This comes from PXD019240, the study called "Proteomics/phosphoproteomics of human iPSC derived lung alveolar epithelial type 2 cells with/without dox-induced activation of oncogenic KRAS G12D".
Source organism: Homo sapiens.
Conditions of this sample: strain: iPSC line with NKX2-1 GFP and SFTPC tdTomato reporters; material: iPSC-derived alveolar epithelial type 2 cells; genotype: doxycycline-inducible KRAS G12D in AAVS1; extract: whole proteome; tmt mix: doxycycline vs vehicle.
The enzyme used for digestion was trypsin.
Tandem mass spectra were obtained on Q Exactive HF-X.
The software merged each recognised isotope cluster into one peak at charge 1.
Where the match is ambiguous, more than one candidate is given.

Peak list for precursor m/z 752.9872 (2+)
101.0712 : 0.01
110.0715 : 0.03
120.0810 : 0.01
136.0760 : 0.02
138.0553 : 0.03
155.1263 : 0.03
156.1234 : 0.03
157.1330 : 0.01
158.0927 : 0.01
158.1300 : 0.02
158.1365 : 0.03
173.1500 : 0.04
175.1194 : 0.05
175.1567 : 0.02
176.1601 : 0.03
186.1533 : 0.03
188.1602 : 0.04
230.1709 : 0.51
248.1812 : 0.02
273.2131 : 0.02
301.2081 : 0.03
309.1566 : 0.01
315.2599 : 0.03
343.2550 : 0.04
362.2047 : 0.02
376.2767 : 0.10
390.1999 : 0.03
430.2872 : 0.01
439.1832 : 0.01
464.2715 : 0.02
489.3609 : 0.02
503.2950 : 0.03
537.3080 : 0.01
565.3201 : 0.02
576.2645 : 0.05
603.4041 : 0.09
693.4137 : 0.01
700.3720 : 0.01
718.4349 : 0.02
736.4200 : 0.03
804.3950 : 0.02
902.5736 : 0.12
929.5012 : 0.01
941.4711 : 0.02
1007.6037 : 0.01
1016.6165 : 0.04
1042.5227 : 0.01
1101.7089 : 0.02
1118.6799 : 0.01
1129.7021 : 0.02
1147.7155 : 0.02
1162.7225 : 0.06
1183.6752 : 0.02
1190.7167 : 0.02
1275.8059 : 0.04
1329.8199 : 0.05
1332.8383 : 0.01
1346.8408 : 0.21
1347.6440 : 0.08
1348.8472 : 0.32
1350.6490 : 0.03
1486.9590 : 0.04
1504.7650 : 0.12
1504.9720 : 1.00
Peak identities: intact tag (230.1709), a1 (315.2599), b1 (343.2550), y1 (376.2767), b2 (430.2872), y2 (489.3609), y3 (603.4041), y4 (718.4349), b4 (902.5736), b5 (1016.6165), a6 (1101.7089), b6 (1129.7021), y6 (1162.7225), precursor (1504.9720)
Best candidate: (tmt)-LSK(tmt)DNLK(tmt), good
Modified residues: a TMT 6/10/11-plex tag on the N-terminus, a TMT 6/10/11-plex tag on K3 and a TMT 6/10/11-plex tag on K7; Chemical formula: C59[13C]12H124N13[15N]3O18; Mass error: +0.4 ppm; Bonds covered: 6 of 6; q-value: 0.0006